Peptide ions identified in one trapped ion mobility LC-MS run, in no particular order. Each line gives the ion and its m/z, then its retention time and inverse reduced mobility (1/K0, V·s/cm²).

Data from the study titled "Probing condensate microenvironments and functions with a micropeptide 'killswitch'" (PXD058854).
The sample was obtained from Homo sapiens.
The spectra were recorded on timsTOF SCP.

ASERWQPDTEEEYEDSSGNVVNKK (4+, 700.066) RT 23.2 min; 1/K0 = 0.948
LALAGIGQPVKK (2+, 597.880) RT 28.5 min; 1/K0 = 1.004
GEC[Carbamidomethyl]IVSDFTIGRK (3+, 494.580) RT 34.0 min; 1/K0 = 0.767
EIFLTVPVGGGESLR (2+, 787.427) RT 46.8 min; 1/K0 = 1.031
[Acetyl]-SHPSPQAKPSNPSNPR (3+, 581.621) RT 11.8 min; 1/K0 = 0.860
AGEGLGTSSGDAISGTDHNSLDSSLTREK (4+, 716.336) RT 27.9 min; 1/K0 = 0.971
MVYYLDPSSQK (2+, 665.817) RT 30.8 min; 1/K0 = 0.950
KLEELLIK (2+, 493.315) RT 30.0 min; 1/K0 = 0.842
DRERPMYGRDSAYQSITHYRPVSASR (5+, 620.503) RT 25.4 min; 1/K0 = 0.902
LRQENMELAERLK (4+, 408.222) RT 24.0 min; 1/K0 = 0.704
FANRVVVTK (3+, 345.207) RT 16.2 min; 1/K0 = 0.705
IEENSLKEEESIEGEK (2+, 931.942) RT 21.5 min; 1/K0 = 1.139
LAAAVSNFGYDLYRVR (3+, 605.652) RT 41.5 min; 1/K0 = 0.872
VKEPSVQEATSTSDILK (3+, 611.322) RT 29.4 min; 1/K0 = 0.835
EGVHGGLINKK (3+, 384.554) RT 12.1 min; 1/K0 = 0.688
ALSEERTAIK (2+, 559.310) RT 13.9 min; 1/K0 = 0.883
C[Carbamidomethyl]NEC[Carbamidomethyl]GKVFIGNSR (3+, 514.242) RT 33.7 min; 1/K0 = 0.753
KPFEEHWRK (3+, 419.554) RT 13.2 min; 1/K0 = 0.722
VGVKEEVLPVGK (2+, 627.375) RT 25.8 min; 1/K0 = 0.949
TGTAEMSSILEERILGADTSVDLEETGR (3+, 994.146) RT 50.8 min; 1/K0 = 1.052
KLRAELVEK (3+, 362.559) RT 14.3 min; 1/K0 = 0.715
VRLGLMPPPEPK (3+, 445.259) RT 32.3 min; 1/K0 = 0.769
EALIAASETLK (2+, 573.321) RT 31.0 min; 1/K0 = 0.911
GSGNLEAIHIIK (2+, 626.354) RT 30.8 min; 1/K0 = 0.968
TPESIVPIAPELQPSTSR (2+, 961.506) RT 43.3 min; 1/K0 = 1.141
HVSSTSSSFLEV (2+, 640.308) RT 34.6 min; 1/K0 = 0.926
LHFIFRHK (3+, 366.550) RT 19.4 min; 1/K0 = 0.676
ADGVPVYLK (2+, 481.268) RT 29.2 min; 1/K0 = 0.804
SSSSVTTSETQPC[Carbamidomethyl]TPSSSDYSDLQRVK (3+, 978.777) RT 26.2 min; 1/K0 = 1.022
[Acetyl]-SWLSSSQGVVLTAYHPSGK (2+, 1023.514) RT 47.3 min; 1/K0 = 1.299
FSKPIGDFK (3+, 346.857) RT 22.3 min; 1/K0 = 0.717
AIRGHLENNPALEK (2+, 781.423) RT 15.8 min; 1/K0 = 1.042
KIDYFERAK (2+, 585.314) RT 17.3 min; 1/K0 = 0.918
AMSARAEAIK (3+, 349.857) RT 13.1 min; 1/K0 = 0.705
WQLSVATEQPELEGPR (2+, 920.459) RT 41.0 min; 1/K0 = 1.115
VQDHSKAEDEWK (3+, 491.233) RT 12.0 min; 1/K0 = 0.778
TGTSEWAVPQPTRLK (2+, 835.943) RT 31.2 min; 1/K0 = 1.084
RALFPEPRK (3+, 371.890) RT 17.8 min; 1/K0 = 0.708
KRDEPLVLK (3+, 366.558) RT 16.4 min; 1/K0 = 0.715